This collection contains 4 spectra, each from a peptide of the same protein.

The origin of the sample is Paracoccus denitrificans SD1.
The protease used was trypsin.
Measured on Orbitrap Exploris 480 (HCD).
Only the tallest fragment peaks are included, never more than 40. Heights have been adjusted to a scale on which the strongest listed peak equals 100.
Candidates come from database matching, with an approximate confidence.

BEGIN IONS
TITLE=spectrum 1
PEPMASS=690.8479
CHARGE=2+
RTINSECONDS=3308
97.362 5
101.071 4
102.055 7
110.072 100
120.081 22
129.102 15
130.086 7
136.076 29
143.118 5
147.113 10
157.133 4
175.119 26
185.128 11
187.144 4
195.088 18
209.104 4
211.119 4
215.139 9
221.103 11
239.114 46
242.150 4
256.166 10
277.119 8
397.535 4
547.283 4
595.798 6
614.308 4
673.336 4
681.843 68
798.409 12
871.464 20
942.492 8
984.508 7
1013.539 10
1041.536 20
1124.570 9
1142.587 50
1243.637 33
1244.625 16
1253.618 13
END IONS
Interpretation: HTTGSVYAIFER
Estimated probability: 0.99
Ions assigned:
  175.119 y1 +R
  798.409 y6
  984.508 y8 +SV
  1041.536 y9 +G
  1142.587 y10 +T
  1243.637 y11 +T
  239.114 b2 +HT
  547.283 y4-17
  1124.570 y10-18
  221.103 b2-18
  211.119 a2
  681.843 precursor-18^2+
  157.133 internal AI-28
  185.128 internal AI
  277.119 internal FE
  102.055 E immonium
  110.072 H immonium
  120.081 F immonium
  136.076 Y immonium

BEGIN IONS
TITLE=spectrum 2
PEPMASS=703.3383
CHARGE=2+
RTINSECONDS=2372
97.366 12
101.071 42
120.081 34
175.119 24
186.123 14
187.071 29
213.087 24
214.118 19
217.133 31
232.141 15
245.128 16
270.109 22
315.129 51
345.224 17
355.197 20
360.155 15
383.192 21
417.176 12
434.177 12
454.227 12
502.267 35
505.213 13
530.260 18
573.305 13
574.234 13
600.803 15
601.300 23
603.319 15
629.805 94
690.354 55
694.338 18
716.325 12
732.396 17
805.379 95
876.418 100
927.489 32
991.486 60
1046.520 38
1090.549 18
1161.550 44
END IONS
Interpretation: FPDGLAN[+0.9840]SSGQVGR
Estimated probability: 0.99
Ions assigned:
  175.119 y1 +R
  232.141 y2 +G
  603.319 y6
  690.354 y7 +S
  805.379 y8 +N[+0.9840]
  876.418 y9 +A
  1046.520 y11 +GL
  1161.550 y12 +D
  629.805 y13^2+ +P
  245.128 b2 +FP
  360.155 b3 +D
  417.176 b4 +G
  530.260 b5 +L
  601.300 b6 +A
  716.325 b7 +N[+0.9840]
  217.133 a2
  502.267 a5
  573.305 a6
  694.338 precursor-18^2+
  187.071 internal AN[+0.9840]
  213.087 internal PD
  270.109 internal PDG
  383.192 internal PDGL
  454.227 internal PDGLA
  101.071 Q immonium
  120.081 F immonium

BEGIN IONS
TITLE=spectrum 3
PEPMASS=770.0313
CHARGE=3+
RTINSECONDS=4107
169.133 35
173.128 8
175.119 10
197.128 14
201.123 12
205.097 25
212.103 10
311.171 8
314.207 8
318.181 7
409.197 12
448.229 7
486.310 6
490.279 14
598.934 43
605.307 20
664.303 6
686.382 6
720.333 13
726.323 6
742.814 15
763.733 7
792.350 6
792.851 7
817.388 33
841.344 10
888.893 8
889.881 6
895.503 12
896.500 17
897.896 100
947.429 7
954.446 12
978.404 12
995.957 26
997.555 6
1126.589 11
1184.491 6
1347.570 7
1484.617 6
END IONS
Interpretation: FGLPVPNVHYDDHPN[+0.9840]DIAMR
Estimated probability: 0.99
Ions assigned:
  175.119 y1 +R
  490.279 y4 +IAM
  605.307 y5 +D
  720.333 y6 +N[+0.9840]
  817.388 y7 +P
  409.197 y7^2+
  954.446 y8 +H
  1184.491 y10 +DD
  1347.570 y11 +Y
  1484.617 y12 +H
  742.814 y12^2+
  792.350 y13^2+ +V
  897.896 y15^2+ +PN
  947.429 y16^2+ +V
  995.957 y17^2+ +P
  664.303 y17^3+
  205.097 b2 +FG
  318.181 b3 +L
  888.893 y15-18^2+
  169.133 internal PV-28
  197.128 internal PV
  212.103 internal PN
  311.171 internal VPN
  448.229 internal PNVH
  726.323 internal PNVHYD
  792.851 y13^2+ iso1

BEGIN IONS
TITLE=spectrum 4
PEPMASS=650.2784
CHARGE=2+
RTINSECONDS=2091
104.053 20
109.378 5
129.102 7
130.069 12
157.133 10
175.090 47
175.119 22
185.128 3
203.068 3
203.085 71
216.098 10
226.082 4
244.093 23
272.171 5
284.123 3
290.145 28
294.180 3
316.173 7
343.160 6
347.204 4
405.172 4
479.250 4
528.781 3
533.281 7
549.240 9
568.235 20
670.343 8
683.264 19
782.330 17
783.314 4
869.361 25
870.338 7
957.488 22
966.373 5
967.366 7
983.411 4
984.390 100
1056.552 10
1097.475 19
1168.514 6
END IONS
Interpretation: MAIN[+0.9840]SVDYDDR
Estimated probability: 0.99
Ions assigned:
  175.119 y1 +R
  290.145 y2 +D
  405.172 y3 +D
  568.235 y4 +Y
  683.264 y5 +D
  782.330 y6 +V
  869.361 y7 +S
  984.390 y8 +N[+0.9840]
  1097.475 y9 +I
  549.240 y9^2+
  1168.514 y10 +A
  203.085 b2 +MA
  966.373 y8-18
  967.366 y8-17
  175.090 a2
  157.133 internal AI-28
  185.128 internal AI
  203.068 internal N[+0.9840]S
  104.053 M immonium

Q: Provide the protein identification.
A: Glucose-methanol-choline oxidoreductase (Pden_4710, A1BB77).

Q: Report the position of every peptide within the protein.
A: MAINSVDYDDR (184-194), FPDGLANSSGQVGR (289-302), HTTGSVYAIFER (307-318), FGLPVPNVHYDDHPNDIAMR (410-429).

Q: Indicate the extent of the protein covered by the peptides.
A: They cover 57 of 526 residues (11%).